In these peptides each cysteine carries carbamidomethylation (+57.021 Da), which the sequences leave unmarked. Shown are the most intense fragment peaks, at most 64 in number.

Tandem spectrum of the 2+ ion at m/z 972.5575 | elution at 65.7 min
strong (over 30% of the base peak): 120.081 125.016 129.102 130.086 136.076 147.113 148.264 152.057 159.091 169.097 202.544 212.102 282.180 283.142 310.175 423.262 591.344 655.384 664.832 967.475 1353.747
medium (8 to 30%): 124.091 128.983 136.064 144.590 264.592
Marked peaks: y1 +K 147.113; y2 +Y 310.175; y3 +L 423.262; y5 +PA 591.344; b6 655.384; b13 1353.747; y1-H2O 129.102; y1-NH3 130.086; internal PA 169.097; internal NP 212.102; internal PAL 282.180; immonium F 120.081; immonium Y 136.076
Sequence: RLEAGKPALGFVNPALYK, probability 90%
Molecular formula: C91H146N24O23
Theoretical neutral mass: 1943.0993 Da
Intensity explained: 63%
Bond coverage: 5 of 17
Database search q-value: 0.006
Neutral mass: 1943.100 Da

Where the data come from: Organisms in this study: Lodderomyces parapsilosis and Planoprotostelium fungivorum. Sample details: material: amoeba trophozoite cytoplasmic granules; medium: 2 mM phosphate buffer with Candida parapsilosis as food; extract: 2% acetic acid extract of membrane pellet, 10 kDa concentrated. The peptides result from digestion with trypsin. The peptides were measured on Q Exactive HF.